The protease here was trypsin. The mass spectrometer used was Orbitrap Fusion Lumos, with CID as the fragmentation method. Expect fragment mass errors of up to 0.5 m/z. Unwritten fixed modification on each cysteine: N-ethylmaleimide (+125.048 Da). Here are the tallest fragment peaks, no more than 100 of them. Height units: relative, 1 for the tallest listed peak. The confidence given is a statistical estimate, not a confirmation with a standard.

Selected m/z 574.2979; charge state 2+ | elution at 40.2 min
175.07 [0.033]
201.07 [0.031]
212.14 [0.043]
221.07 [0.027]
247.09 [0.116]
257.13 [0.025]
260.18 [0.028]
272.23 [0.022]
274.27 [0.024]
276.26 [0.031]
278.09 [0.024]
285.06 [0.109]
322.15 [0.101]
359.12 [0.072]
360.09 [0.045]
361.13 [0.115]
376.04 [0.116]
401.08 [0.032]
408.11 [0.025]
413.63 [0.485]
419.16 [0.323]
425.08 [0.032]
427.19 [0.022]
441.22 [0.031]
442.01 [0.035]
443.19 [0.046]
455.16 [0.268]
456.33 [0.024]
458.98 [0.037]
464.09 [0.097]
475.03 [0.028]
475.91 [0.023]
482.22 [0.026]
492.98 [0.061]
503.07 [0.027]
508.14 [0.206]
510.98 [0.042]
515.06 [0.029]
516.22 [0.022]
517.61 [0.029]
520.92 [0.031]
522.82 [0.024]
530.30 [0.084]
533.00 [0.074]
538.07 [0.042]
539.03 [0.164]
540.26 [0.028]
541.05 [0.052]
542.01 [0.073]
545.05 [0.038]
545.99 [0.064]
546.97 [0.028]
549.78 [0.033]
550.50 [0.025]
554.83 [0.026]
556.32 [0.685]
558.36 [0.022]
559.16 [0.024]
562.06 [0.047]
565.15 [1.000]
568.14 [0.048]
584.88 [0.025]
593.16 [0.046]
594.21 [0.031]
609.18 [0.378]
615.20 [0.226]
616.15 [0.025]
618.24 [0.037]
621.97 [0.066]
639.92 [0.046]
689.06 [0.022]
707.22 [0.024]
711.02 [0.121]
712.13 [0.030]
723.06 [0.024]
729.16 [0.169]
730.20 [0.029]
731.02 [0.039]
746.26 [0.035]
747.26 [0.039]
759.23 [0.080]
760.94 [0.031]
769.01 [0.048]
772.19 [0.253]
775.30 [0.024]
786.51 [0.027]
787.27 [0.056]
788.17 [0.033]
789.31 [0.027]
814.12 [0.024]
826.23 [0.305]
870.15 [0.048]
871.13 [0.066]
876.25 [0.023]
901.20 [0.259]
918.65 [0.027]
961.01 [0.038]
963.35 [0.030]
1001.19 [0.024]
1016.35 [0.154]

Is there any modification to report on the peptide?
The answer is no.

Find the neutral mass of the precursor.
1146.581 Da, obtained as 2 × (m/z − 1.00728).

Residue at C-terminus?
Arginine, i.e. R.

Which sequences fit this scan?
YGTPNPVPFR (confidence 99%)

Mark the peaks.
175.07,y1
615.20,y5
413.63,y7^2
464.09,y8^2
221.07,b2
533.00,b5
455.16,y8-18^2
515.06,b5-18
322.15,y2 or b3
419.16,y3 or b4
729.16,y6 or b7
826.23,y7 or b8
565.15,parent-18^2
616.15,y5 M+1

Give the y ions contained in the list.
y1, y5, y7 and y8.

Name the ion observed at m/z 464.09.
m/z 464.09 is y8^2: the last 8 residues (TPNPVPFR), charge 2+.

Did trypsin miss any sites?
None present.